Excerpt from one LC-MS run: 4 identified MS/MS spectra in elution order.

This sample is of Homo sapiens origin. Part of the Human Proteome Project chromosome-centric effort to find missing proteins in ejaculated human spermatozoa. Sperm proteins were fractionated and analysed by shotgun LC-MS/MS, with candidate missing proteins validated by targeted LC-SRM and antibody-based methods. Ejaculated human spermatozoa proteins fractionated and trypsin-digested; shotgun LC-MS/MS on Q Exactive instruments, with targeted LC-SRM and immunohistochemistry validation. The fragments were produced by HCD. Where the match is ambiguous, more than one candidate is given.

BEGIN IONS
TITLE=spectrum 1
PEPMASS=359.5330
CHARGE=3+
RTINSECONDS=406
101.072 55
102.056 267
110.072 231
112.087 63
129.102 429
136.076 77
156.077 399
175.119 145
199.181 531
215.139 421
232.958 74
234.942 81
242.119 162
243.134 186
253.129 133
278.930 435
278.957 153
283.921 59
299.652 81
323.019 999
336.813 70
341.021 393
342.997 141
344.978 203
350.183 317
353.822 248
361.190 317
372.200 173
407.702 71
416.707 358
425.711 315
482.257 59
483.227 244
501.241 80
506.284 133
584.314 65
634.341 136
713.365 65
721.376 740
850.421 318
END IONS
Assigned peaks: 156.077 is y1 +H, 253.129 is y2 +P, 350.183 is y3 +P, 506.284 is y4 +R, 634.341 is y5 +Q, 721.376 is y6 +S, 361.190 is y6^2, 850.421 is y7 +E, 425.711 is y7^2, 482.257 is y8^2 +I, 416.707 is y7-18^2, 199.181 is a2, 215.139 is int IE-28, 243.134 is int IE, 372.200 is int SQR, 501.241 is int ESQR, 101.072 is Imm-Q, 102.056 is Imm-E, 110.072 is Imm-H, 112.087 is Imm-R-17
Peptide call: IIESQRPPH, probability 99%

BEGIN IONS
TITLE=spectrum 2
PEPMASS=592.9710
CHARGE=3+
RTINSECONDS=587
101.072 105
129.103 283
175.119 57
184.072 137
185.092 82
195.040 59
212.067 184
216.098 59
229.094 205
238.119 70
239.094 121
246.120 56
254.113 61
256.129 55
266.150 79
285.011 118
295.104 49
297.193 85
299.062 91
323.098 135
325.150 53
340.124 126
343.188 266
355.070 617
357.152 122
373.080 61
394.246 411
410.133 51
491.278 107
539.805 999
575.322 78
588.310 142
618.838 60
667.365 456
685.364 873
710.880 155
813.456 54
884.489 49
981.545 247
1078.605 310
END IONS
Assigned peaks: 175.119 is y1 +R, 588.310 is y5, 685.364 is y6 +P, 343.188 is y6^2, 813.456 is y7 +K, 884.489 is y8 +A, 981.545 is y9 +P, 491.278 is y9^2, 1078.605 is y10 +P, 539.805 is y10^2, 575.322 is y11^2 +A, 618.838 is y12^2 +S, 667.365 is y13^2 +P, 710.880 is y14^2 +S, 229.094 is b2 +NN, 357.152 is b3 +Q, 212.067 is b2-17, 340.124 is b3-17, 185.092 is int SP, 216.098 is int QS, 238.119 is int PSA-18, 256.129 is int PSA, 266.150 is int APP, 297.193 is int PAK, 394.246 is int PPAK, 101.072 is Imm-Q
Peptide call: NNQSPSAPPAKPPSTQR, probability 99%

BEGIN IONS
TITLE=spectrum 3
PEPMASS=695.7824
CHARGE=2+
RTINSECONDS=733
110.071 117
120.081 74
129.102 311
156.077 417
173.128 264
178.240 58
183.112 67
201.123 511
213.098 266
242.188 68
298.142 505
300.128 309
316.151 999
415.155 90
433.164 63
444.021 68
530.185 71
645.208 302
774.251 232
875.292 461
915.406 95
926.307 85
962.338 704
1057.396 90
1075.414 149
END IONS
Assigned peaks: 156.077 is y1 +H, 213.098 is y2 +G, 300.128 is y3 +S, 415.155 is y4 +D, 530.185 is y5 +D, 645.208 is y6 +D, 774.251 is y7 +E, 875.292 is y8 +T, 962.338 is y9 +S, 1075.414 is y10 +L, 201.123 is b2 +LS, 316.151 is b3 +D, 1057.396 is y10-18, 183.112 is b2-18, 298.142 is b3-18, 173.128 is a2, 110.071 is Imm-H
Peptide call: LSDLSTEDDDSGH, probability 99%

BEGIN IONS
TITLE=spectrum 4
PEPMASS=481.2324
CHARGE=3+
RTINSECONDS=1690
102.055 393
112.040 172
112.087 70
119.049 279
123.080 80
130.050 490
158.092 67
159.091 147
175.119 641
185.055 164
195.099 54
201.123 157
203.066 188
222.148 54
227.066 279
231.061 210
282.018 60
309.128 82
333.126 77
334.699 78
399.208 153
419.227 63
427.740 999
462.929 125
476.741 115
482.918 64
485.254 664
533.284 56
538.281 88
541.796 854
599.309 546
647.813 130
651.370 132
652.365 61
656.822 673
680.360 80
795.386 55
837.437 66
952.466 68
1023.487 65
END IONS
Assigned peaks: 175.119 is y1 +R, 399.208 is y3 +SH, 334.699 is y5^2 +LR, 427.740 is y6^2 +W, 485.254 is y7^2 +D, 541.796 is y8^2 +I, 599.309 is y9^2 +D, 656.822 is y10^2 +D, 130.050 is b1 +[+42.0106]-S, 158.092 is y1-17, 538.281 is y4-17, 651.370 is y5-17, 419.227 is y6-17^2, 952.466 is y7-17, 476.741 is y7-17^2, 533.284 is y8-17^2, 647.813 is y10-18^2, 227.066 is b2-18, 102.055 is a1, 203.066 is int DD-28, 231.061 is int DD, 112.087 is Imm-R-17, 159.091 is Imm-W
Peptide call: [+42.0106]-SDDIDWLRSHR, probability 99%